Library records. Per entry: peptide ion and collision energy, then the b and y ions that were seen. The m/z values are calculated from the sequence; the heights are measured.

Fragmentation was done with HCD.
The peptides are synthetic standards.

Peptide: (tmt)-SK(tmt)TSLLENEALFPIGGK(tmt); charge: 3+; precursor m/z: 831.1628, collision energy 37
302.21 2 y4++
317.20 4 b1
337.73 2 b2++
350.73 5 y5++
376.28 25 y1
388.26 4 b3++
424.27 1 y6++
431.77 25 b4++
433.30 17 y2
488.32 41 b5++
490.32 92 y3
544.86 38 b6++
603.40 33 y4
609.38 61 b7++
666.40 75 b8++
674.46 5 b2
700.46 100 y5
730.92 99 b9++
766.44 49 b10++
775.51 4 b3
822.98 5 b11++
847.52 21 y6
862.54 10 b4
960.61 4 y7
975.62 14 b5
1031.65 2 y8
1088.71 11 b6
1217.75 10 b7
1274.73 1 y10
1331.79 7 b8
1460.84 8 b9
1531.87 6 b10
1644.96 2 b11

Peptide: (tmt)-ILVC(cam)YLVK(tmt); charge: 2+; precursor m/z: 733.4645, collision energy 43
343.25 100 b1
376.28 56 y1
456.34 82 b2
475.34 30 y2
555.41 38 b3
588.43 17 y3
715.44 37 b4
751.49 12 y4
878.50 20 b5
911.52 14 y5
991.58 12 b6
1010.59 7 y6
1090.65 3 b7
1123.67 6 y7

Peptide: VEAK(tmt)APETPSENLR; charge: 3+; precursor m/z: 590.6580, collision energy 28
175.12 8 y1
229.12 35 b2
300.16 11 b3
329.21 51 b4++
358.19 32 y6++
364.73 23 b5++
402.25 2 y3
408.71 13 y7++
413.26 9 b6++
477.78 11 b7++
521.76 77 y9++
528.30 23 b8++
531.29 3 y4
557.28 9 y10++
618.32 10 y5
657.41 21 b4
715.37 100 y6
728.45 70 b5
735.91 19 y11++
771.43 43 y12++
816.42 42 y7
835.95 7 y13++
945.46 15 y8
954.55 4 b7
1042.52 89 y9
1055.59 6 b8
1113.55 6 y10

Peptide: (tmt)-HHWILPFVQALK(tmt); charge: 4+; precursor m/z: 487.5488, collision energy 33
245.18 7 y2++
252.65 3 b2++
338.53 2 b6+++
345.69 52 b3++
367.23 5 b1
376.28 86 y1
402.23 58 b4++
458.77 100 b5++
489.36 49 y2
504.29 14 b2
507.30 26 b6++
560.40 44 y3
580.83 31 b7++
630.37 5 b8++
688.46 8 y4
690.37 6 b3
694.40 2 b9++
803.45 11 b4
916.54 19 b5

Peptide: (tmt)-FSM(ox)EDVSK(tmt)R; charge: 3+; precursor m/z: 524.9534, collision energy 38
175.12 10 y1
266.69 2 y2++
310.21 3 y3++
359.74 100 y4++
377.24 4 b1
417.26 10 y5++
464.27 3 b2
481.78 2 y6++
611.31 1 b3
699.87 1 b8++
855.38 4 b5

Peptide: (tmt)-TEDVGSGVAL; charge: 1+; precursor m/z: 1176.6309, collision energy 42
203.14 1 y2
331.22 18 b1
460.26 20 b2
575.29 100 b3
674.36 9 b4
731.38 9 b5
818.41 7 b6
875.43 9 b7
974.50 1 b8

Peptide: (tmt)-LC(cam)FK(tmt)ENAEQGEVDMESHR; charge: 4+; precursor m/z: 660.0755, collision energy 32
175.12 9 y1
312.18 2 y2
330.15 3 y5++
343.25 3 b1
387.66 3 y6++
399.21 9 y3
437.20 3 y7++
503.28 4 b2
504.31 15 b4++
528.25 9 y4
530.23 1 y9++
568.83 10 b5++
625.85 17 b6++
650.35 2 b3
659.29 14 y5
661.37 100 b7++
725.89 35 b8++
774.32 29 y6
789.92 11 b9++
818.43 17 b10++
873.39 13 y7
882.95 26 b11++
932.49 2 b12++
990.00 7 b13++
1002.43 3 y8
1059.45 10 y9
1187.51 2 y10

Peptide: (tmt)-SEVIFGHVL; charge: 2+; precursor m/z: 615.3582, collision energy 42
132.10 1 y1
231.17 5 y2
317.20 6 b1
368.23 3 y3
425.25 1 y4
446.24 51 b2
500.28 3 b7++
545.31 100 b3
658.40 85 b4
805.47 39 b5
862.49 83 b6

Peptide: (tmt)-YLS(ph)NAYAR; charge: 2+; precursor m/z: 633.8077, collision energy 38
175.12 100 y1
246.16 16 y2
393.23 48 b1
409.22 13 y3
480.26 10 y4
506.32 15 b2
673.32 2 b3
858.40 3 b5

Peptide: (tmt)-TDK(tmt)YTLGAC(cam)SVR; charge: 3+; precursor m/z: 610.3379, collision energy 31
175.12 63 y1
274.19 4 y2
331.22 6 b1
361.22 4 y3
402.26 18 b3++
446.24 55 b2
483.79 28 b4++
521.25 3 y4
534.31 38 b5++
590.85 38 b6++
592.29 7 y5
619.36 35 b7++
649.31 32 y6
654.88 41 b8++
692.38 100 y10++
734.90 33 b9++
749.90 20 y11++
762.39 22 y7
778.41 63 b10++
827.95 48 b11++
863.44 19 y8
1026.50 14 y9
1498.79 2 y11

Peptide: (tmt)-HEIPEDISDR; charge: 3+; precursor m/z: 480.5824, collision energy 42
175.12 40 y1
184.12 7 b1++
248.64 11 b2++
290.15 3 y2
305.18 2 b3++
367.23 75 b1
377.18 13 y3
416.20 3 y7++
490.26 37 y4
496.27 100 b2
605.29 28 y5
609.36 14 b3
734.33 23 y6
831.38 16 y7

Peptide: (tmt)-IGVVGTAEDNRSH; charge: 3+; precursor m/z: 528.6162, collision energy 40
156.08 20 y1
243.11 5 y2
257.13 5 y4++
314.64 2 y5++
343.25 9 b1
379.16 3 y6++
399.21 2 y3
400.28 49 b2
414.68 3 y7++
499.34 100 b3
513.25 28 y4
598.41 25 b4
628.28 17 y5
655.43 28 b5
671.37 2 b11++
756.48 7 b6
757.32 18 y6
827.52 1 b7
828.36 13 y7
929.41 2 y8
986.43 7 y9

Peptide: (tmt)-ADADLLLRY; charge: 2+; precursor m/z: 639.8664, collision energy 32
182.08 2 y1
301.21 9 b1
338.18 5 y2
416.23 34 b2
451.27 4 y3
487.27 4 b3
549.33 36 b8++
564.35 3 y4
602.30 100 b4
677.43 73 y5
715.38 45 b5
792.46 3 y6
828.47 40 b6
863.50 25 y7
941.55 12 b7
978.53 8 y8